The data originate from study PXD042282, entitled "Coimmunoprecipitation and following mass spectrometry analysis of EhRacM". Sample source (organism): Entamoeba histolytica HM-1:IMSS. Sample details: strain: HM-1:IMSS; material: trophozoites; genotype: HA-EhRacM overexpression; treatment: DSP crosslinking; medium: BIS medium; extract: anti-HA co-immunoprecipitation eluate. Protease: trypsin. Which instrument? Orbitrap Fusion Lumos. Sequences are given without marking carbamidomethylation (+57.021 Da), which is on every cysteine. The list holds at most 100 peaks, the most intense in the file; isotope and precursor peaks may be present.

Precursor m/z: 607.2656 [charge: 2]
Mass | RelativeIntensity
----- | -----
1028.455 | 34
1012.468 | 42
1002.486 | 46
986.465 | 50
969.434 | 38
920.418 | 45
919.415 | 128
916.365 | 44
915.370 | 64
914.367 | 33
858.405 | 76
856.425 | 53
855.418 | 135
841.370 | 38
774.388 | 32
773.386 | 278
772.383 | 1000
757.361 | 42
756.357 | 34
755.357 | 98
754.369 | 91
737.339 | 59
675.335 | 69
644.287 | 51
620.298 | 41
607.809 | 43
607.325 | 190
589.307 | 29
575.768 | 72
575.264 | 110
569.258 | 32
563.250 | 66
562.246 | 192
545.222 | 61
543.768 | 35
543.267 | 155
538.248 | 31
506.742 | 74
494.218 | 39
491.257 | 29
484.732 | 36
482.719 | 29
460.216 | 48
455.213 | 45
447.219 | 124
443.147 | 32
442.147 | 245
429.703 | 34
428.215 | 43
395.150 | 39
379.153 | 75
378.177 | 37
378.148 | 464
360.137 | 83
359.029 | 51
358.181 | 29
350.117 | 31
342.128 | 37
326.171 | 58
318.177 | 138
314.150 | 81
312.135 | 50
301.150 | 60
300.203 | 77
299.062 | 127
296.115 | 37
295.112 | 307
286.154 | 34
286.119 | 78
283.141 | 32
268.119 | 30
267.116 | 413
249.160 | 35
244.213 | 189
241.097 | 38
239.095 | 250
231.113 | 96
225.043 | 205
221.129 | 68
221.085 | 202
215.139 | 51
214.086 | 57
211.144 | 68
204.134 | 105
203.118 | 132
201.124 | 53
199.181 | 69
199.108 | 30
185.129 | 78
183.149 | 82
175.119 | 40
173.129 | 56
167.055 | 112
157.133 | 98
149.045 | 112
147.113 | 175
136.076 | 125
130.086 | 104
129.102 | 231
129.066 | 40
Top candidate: M[Oxidation]FM[Oxidation]PIDENGK (99%)
Modifications: oxidation on M1 and oxidation on M3 | Molecular formula: C51H80N12O18S2 | Theoretical neutral mass: 1212.5155 Da | Mass error: +0.9 ppm | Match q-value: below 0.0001 | Protein's organism: Entamoeba histolytica | Order not shown by the fragments: M1-F2
Assignments:
129.102,y1-H2O+
130.086,y1-NH3+
147.113,y1+
204.134,y2+
231.113,b2-CH4SO+
267.116,a2+
268.119,a2+ iso1
295.112,b2+
296.115,b2+ iso1
301.150,y3-NH3+
318.177,y3+
326.171,internal PID
358.181,internal M[Oxidation]PI
378.148,b3-CH4SO+
378.177,y7-NH3++
379.153,b3-CH4SO+ iso1
428.215,y8-CH4SO++
442.147,b3+
443.147,b3+ iso1
447.219,y4+
455.213,internal PIDE
460.216,y8++
545.222,y5-NH3+
562.246,y5+
563.250,y5+ iso1
569.258,internal PIDEN
575.264,precursor-CH4SO++
575.768,precursor-CH4SO++ iso1
675.335,y6+
754.369,y7-H2O+
755.357,y7-NH3+
756.357,y7-NH3+ iso1
772.383,y7+
773.386,y7+ iso1
774.388,y7+ iso2
855.418,y8-CH4SO+
856.425,y8-CH4SO+ iso1
919.415,y8+
920.418,y8+ iso1
1002.486,y9-CH4SO+